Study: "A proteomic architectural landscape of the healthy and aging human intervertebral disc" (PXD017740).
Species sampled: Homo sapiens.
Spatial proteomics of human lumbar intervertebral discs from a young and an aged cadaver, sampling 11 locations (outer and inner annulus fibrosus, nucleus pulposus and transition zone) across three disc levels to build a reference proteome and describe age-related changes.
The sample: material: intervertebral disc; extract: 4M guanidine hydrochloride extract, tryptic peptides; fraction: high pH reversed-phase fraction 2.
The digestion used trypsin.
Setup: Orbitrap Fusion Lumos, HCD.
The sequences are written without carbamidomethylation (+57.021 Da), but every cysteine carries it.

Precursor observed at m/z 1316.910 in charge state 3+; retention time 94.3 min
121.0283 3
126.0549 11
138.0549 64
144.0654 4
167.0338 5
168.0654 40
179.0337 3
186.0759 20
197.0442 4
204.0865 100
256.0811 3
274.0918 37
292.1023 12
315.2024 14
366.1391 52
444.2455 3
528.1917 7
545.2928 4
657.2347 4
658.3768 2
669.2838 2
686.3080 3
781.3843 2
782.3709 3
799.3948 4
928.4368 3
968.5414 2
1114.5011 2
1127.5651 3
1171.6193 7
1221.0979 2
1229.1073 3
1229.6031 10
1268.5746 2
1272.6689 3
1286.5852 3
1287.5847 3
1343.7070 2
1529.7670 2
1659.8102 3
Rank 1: ADGTVNQIEGEATPVNLTEPAK, glycosylated (about 1695 Da of glycan, composition uncertain), 90%
Peak identities:
mz,ion
315.2024,y3 +PAK
444.2455,y4 +E
545.2928,y5 +T
658.3768,y6 +L
968.5414,y9 +PVN
686.3080,b7
799.3948,b8 +I
928.4368,b9 +E
1114.5011,b11 +GE
1286.5852,b13 +AT
669.2838,b7-NH3
781.3843,b8-H2O
782.3709,b8-NH3
1268.5746,b13-H2O
138.0549,HexNAc fragment
144.0654,HexNAc fragment
168.0654,HexNAc-2H2O
186.0759,HexNAc-H2O
204.0865,HexNAc
274.0918,NeuAc-H2O
292.1023,NeuAc
366.1391,HexHexNAc
528.1917,Hex2HexNAc
657.2347,HexHexNAcNeuAc
1127.5651,Y0++
1229.1073,Y1++
1287.5847,b13 isotope